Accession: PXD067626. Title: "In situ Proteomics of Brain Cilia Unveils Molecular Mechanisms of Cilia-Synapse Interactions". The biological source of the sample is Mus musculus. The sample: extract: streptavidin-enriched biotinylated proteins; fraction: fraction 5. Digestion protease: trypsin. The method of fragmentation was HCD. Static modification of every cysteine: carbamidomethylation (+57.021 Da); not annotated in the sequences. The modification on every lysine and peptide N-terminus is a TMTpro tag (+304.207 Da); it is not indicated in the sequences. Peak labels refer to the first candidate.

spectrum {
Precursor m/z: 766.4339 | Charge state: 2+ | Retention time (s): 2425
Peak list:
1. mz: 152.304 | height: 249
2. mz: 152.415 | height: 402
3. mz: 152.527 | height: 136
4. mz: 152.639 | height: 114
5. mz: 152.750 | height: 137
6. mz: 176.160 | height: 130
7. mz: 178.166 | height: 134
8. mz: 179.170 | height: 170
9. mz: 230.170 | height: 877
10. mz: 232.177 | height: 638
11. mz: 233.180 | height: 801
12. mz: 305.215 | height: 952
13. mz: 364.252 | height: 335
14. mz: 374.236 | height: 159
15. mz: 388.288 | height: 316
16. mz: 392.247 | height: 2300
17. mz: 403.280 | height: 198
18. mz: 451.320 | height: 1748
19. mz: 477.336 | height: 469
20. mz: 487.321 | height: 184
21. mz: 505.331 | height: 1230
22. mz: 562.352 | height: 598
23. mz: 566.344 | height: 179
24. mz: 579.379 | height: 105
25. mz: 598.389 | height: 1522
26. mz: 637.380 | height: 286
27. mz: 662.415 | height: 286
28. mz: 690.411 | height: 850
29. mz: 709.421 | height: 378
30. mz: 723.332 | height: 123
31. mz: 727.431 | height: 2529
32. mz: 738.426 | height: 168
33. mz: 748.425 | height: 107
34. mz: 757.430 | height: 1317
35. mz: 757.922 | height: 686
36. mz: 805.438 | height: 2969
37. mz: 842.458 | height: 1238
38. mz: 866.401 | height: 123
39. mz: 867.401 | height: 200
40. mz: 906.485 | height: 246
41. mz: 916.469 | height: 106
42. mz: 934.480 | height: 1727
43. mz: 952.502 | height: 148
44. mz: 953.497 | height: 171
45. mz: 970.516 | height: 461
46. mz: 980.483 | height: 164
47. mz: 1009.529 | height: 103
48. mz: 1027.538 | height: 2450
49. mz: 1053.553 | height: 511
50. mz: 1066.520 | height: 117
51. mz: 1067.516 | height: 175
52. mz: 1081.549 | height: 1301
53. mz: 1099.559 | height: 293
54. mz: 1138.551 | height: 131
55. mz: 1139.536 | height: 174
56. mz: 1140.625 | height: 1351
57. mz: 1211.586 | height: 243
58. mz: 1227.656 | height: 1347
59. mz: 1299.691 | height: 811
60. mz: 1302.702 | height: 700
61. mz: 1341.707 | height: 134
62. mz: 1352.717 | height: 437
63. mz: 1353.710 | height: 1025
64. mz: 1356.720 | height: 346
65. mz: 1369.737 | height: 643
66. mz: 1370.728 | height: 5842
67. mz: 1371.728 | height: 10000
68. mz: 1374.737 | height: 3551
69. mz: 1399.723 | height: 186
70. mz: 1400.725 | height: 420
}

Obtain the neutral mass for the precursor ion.
1530.853 Da = 2 × (m/z − 1.00728).

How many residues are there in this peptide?
Length: 8 residues.

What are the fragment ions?
y1 (451.32) | y2 (598.39) | y3 (727.43) | y4 (842.46) | y5 (970.52) | y6 (1027.54) | y7 (1140.63) | b1 (392.25) | b2 (505.33) | b3 (562.35) | b4 (690.41) | b5 (805.44) | b6 (934.48) | b7 (1081.55) | y3-18 (709.42) | y5-18 (952.50) | y5-17 (953.50) | y6-18 (1009.53) | b2-18 (487.32) | b6-18 (916.47) | a1 (364.25) | a2 (477.34) | a4 (662.42) | a6 (906.49) | a7 (1053.55) | parent-18^2 (757.43) | parent-17^2 (757.92) | intact tag (305.22)

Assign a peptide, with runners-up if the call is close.
SIGQDEFK
Est. probability: 0.99